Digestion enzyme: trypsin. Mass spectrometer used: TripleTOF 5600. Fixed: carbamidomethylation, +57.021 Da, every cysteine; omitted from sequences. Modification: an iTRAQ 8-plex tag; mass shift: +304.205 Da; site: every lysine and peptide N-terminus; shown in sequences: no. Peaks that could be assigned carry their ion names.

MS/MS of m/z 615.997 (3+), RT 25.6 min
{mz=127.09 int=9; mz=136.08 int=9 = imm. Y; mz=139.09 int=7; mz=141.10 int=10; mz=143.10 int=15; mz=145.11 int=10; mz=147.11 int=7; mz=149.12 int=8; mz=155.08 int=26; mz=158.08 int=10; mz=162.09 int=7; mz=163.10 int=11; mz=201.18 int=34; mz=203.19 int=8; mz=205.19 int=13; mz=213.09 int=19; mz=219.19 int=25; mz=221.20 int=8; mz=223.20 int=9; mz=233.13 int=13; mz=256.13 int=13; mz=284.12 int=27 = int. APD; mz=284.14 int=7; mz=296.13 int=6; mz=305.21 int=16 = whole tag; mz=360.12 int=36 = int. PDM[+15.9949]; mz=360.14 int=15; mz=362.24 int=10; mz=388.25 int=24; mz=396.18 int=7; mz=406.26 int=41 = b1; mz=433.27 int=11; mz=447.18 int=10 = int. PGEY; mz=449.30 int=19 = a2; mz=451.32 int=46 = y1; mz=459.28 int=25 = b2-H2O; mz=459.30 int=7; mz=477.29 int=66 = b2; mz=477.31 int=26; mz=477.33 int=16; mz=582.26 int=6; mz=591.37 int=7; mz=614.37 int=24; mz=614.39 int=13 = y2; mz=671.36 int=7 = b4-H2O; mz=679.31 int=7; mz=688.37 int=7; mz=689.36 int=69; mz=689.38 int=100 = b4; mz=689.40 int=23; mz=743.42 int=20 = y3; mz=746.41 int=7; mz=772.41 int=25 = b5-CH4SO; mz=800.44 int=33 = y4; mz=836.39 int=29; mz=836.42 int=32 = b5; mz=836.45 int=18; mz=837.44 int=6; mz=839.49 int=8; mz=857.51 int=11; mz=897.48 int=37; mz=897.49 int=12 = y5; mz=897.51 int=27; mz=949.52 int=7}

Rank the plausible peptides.
1. TAPDM[+15.9949]IPGEYK (99%)

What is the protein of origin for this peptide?
Fibrinogen A-alpha chain (O97640), residues 58 to 68 (shared; other genes: 1).

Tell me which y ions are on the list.
y1, y2, y3, y4 and y5.